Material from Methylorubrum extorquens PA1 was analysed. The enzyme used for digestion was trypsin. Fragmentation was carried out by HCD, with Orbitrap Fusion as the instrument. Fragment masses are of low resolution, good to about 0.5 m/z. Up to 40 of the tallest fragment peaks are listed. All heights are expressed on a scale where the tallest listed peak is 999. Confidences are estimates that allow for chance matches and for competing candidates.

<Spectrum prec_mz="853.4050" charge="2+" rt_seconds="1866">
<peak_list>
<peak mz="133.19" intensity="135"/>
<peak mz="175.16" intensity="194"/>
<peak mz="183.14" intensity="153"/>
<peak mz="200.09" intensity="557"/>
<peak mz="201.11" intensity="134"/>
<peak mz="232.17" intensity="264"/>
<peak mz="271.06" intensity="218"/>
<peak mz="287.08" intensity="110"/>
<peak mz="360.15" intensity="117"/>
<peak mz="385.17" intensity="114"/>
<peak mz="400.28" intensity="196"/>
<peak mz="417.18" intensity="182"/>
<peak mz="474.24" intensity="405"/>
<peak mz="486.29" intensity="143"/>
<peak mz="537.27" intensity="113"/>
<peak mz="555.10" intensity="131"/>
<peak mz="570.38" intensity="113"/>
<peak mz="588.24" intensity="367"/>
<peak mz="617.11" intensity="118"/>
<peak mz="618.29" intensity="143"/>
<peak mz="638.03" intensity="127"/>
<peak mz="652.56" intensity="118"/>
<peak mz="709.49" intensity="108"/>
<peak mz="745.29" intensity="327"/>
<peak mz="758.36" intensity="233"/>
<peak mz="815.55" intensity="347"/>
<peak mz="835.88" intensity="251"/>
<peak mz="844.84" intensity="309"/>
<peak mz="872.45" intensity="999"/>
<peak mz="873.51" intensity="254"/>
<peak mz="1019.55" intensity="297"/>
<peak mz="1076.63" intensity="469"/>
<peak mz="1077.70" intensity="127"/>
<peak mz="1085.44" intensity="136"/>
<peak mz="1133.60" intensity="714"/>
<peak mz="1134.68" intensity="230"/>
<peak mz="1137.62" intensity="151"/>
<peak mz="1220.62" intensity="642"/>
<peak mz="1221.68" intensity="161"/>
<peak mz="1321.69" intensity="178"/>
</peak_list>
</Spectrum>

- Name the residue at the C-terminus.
  R (arginine).

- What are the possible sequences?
  #1 AQANTSGGFGGGLNGGQGR | 0.99

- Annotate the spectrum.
  - 872.45: y10+
- 1133.60: y13+
- 1220.62: y14+
- 200.09: b2+
- 1076.63: y12+
- 474.24: y5+
- 588.24: y6+
- 815.55: y9+
- 844.84: p-H2O++
- 1019.55: y11+
- 232.17: y2+
- 873.51: y10+ M+1
- 758.36: y8+
- 1134.68: y13+ M+1
- 271.06: b3+
- 400.28: y4-NH3+
- 175.16: y1+
- 417.18: y4+
- 1321.69: y15+
- 1221.68: y14+ M+1
- 183.14: b2-NH3+
- 486.29: b5+
- 1077.70: y12+ M+1
- 652.56: y15-H2O++
- 360.15: y3+
- 385.17: b4+
- 570.38: y6-H2O+
- 709.49: y16-H2O++

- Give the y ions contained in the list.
  y1, y2, y3, y4, y5, y6, y8, y9, y10, y11, y12, y13, y14 and y15.

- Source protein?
  DNA 3'-5' helicase II (TK0001_0004, A0A2N9AGW0), residues 317 to 335.

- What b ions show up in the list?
  b2, b3, b4 and b5.